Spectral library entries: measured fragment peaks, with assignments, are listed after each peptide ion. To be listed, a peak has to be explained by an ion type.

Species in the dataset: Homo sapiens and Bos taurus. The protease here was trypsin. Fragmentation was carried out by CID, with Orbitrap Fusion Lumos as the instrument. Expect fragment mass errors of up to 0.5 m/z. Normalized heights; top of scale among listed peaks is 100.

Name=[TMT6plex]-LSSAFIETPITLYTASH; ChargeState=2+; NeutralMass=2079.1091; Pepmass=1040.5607
415.3 (10) = y4
578.4 (10) = y5
588.3 (10) = b4
735.6 (34) = b5
736.6 (11) = b5 isotope
792.5 (10) = y7
848.6 (35) = b6
849.6 (20) = b6 isotope
977.6 (58) = b7
978.5 (19) = b7 isotope
1002.6 (29) = y9
1003.6 (21) = y9 isotope
1078.7 (100) = b8
1079.7 (65) = b8 isotope
1103.7 (21) = y10
1104.6 (16) = y10 isotope
1147.8 (11) = a9
1232.6 (9) = y11
1288.8 (23) = b10
1289.7 (21) = b10 isotope
1345.8 (13) = y12
1346.8 (11) = y12 isotope
1389.8 (10) = b11
1390.8 (11) = b11 isotope
$$$$
Match confidence: 0.99

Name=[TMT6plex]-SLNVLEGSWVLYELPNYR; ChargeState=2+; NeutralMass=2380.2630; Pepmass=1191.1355
532.3 (18) = y4-17
544.4 (61) = b3
545.4 (22) = b3 isotope
549.4 (58) = y4
550.3 (20) = y4 isotope
615.5 (29) = a4
643.5 (67) = b4
644.5 (24) = b4 isotope
662.5 (91) = y5
663.4 (38) = y5 isotope
756.6 (58) = b5
757.6 (26) = b5 isotope
791.5 (34) = y6
885.6 (93) = b6
886.6 (45) = b6 isotope
942.6 (31) = b7
954.5 (66) = y7
955.5 (41) = y7 isotope
1011.6 (19) = b8-18
1029.6 (45) = b8
1030.6 (25) = b8 isotope
1067.6 (63) = y8
1068.6 (44) = y8 isotope
1197.7 (20) = b9-18
1215.7 (22) = b9
1314.7 (60) = b10
1315.8 (56) = b10 isotope
1352.8 (31) = y10
1427.9 (49) = b11
1428.8 (53) = b11 isotope
1439.8 (21) = y11
1496.7 (100) = y12
1590.9 (21) = b12
1591.9 (24) = b12 isotope
1625.8 (40) = y13
1719.9 (44) = b13
1720.9 (51) = b13 isotope
1738.8 (43) = y14
$$$$
Match confidence: 0.99

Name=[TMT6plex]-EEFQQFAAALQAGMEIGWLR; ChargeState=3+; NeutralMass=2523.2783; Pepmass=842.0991
288.3 (20) = y2
474.4 (76) = y3
475.4 (28) = y3 isotope
531.4 (86) = y4
532.4 (28) = y4 isotope
626.4 (41) = y5-18 or b9^2+
644.5 (29) = y5
645.5 (10) = y5 isotope
682.9 (28) = b10^2+
773.5 (21) = y6
774.5 (11) = y6 isotope
782.5 (100) = b12^2+
811.0 (28) = b13^2+
876.5 (17) = b14^2+
891.5 (10) = b5
904.5 (15) = y7
941.0 (28) = b15^2+
961.5 (67) = y8
962.5 (45) = y8 isotope
997.5 (36) = b16^2+
1026.5 (75) = b17^2+
1032.5 (24) = y9
1033.5 (13) = y9 isotope
1109.5 (11) = b7
1119.5 (57) = b18^2+
1160.6 (13) = y10
1175.5 (10) = b19^2+
1180.5 (18) = b8
1181.6 (13) = b8 isotope
1251.6 (21) = b9
1252.6 (16) = b9 isotope
1364.7 (29) = b10
1365.6 (21) = b10 isotope
$$$$
Match confidence: 0.99